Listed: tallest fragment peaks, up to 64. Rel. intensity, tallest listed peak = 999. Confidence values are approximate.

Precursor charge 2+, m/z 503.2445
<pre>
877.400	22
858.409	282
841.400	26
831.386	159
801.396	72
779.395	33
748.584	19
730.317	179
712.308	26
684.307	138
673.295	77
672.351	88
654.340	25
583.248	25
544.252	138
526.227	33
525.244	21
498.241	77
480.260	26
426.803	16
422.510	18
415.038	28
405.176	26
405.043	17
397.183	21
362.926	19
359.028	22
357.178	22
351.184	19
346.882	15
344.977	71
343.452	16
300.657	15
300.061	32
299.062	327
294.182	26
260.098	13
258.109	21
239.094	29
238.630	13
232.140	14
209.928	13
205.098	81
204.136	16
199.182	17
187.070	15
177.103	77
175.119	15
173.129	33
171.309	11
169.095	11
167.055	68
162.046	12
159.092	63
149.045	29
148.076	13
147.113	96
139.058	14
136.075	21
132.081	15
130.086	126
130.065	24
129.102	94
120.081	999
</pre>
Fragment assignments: none made
Leading candidate: unknown

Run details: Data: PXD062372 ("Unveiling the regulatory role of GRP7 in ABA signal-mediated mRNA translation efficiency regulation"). In terms of species, the sample is from Arabidopsis thaliana. Anti-FLAG immunoprecipitation from three-day-old seedlings; elution in SDS buffer, Coomassie gel, in-gel DTT reduction, iodoacetamide alkylation, trypsin digestion, acetonitrile peptide extraction; nanoLC-MS/MS on Q Exactive. Conditions of this sample: material: seedlings, 3 days old; strain: Col-0; genotype: pACTIN2::FLAG-eL18y transgenic; extract: anti-FLAG immunoprecipitate; method: in-gel digest, nanoLC-MS/MS Q Exactive. Proteolysis: trypsin. Fragmentation by HCD.